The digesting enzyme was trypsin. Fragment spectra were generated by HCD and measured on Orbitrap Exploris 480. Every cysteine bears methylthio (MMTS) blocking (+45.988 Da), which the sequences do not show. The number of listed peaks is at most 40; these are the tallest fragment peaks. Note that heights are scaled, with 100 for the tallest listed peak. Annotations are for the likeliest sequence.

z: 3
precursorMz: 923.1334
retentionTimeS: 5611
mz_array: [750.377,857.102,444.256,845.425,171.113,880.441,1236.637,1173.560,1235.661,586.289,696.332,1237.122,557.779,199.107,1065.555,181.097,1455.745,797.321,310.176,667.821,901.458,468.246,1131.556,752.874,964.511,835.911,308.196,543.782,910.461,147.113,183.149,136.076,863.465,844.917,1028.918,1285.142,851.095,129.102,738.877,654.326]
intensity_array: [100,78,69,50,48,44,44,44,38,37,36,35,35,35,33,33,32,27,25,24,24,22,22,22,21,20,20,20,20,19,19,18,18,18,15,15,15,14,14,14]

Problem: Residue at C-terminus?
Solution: K, lysine.

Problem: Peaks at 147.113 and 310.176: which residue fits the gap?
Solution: Gap: 163.063 | Match: tyrosine (Y) | Residue mass: 163.063

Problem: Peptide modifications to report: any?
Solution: Modifications to report: none.

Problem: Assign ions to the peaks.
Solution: 129.102 [y1-H2O]; 136.076 [immonium Y]; 147.113 [y1]; 171.113 [a2]; 181.097 [b2-H2O]; 199.107 [b2]; 308.196 [internal PPI]; 310.176 [y2]; 468.246 [y4]; 750.377 [y7]; 845.425 [y16++]; 857.102 [y24+++]; 863.465 [y8]; 964.511 [y9]; 1065.555 [y10]; 1131.556 [y21++]; 1235.661 [y12]; 1285.142 [y24++]; 1455.745 [y14]

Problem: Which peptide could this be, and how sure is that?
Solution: PTPPITLNDEPHGYGLTTLPNASAYK (very high, 99%)